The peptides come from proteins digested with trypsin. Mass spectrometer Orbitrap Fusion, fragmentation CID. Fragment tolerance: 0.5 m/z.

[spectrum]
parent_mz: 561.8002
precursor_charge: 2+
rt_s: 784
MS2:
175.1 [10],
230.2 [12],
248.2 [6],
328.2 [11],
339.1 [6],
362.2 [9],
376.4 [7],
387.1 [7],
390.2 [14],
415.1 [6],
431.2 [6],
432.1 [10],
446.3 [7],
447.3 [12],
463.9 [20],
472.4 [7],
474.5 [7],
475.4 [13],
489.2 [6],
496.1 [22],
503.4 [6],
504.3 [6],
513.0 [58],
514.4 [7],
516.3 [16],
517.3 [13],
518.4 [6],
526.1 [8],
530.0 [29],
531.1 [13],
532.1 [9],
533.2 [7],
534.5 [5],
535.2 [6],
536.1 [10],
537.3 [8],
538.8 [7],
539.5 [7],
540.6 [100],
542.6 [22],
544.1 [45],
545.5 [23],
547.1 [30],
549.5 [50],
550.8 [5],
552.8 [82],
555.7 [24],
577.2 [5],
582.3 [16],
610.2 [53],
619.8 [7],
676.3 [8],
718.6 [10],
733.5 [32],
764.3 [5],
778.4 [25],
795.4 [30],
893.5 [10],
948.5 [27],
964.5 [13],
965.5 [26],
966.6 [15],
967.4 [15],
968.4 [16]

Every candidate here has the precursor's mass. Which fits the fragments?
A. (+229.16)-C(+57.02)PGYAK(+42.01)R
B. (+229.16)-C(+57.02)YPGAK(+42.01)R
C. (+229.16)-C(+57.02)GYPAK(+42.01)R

C, peptide (+229.16)-C(+57.02)GYPAK(+42.01)R. b and y ions matched in the spectrum: 7 for A, 6 for B and 11 for C.

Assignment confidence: probable, 95%
Peak assignments: parent-H2O++ 552.8, y(4)+ 513.0, b(3)+ 610.2, y(6)+ 733.5, b(6)+ 948.5, b(5)+ 778.4, a(3)+ 582.3, b(1)+ 390.2, b(2)+ 447.3, y(2)-NH3+ 328.2, y(1)+ 175.1, a(1)+ 362.2, y(5)+ 676.3